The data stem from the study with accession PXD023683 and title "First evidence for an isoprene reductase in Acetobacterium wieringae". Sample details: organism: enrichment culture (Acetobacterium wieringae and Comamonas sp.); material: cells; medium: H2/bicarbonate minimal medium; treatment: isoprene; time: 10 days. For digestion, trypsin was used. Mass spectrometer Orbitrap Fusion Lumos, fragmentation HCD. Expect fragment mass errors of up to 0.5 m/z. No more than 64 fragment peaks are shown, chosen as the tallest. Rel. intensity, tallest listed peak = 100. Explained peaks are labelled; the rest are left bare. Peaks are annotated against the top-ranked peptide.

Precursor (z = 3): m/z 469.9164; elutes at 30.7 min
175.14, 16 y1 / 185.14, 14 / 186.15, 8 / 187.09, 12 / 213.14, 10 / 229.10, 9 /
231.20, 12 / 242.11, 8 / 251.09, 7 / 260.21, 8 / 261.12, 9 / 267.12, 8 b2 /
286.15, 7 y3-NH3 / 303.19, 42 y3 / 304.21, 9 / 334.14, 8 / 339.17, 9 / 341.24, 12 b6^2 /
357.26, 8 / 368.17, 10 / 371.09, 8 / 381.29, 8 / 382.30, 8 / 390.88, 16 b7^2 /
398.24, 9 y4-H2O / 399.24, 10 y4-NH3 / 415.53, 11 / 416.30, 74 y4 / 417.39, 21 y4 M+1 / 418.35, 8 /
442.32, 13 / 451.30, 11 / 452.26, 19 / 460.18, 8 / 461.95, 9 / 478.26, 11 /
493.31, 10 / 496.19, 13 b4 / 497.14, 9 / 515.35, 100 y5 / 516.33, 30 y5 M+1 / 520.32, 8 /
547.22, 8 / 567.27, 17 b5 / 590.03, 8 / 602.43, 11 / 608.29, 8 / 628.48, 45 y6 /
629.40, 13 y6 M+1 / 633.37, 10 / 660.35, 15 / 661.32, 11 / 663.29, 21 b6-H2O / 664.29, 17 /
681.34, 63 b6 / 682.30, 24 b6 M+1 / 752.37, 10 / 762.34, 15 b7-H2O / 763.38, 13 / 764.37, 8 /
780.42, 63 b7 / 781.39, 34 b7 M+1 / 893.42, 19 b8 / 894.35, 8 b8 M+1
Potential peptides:
- EHNDANVLVLGAR [99%]
Mods: none
Elemental formula: C59H98N20O20
Precursor mass error: +0.5 ppm
Intensity explained: 63%
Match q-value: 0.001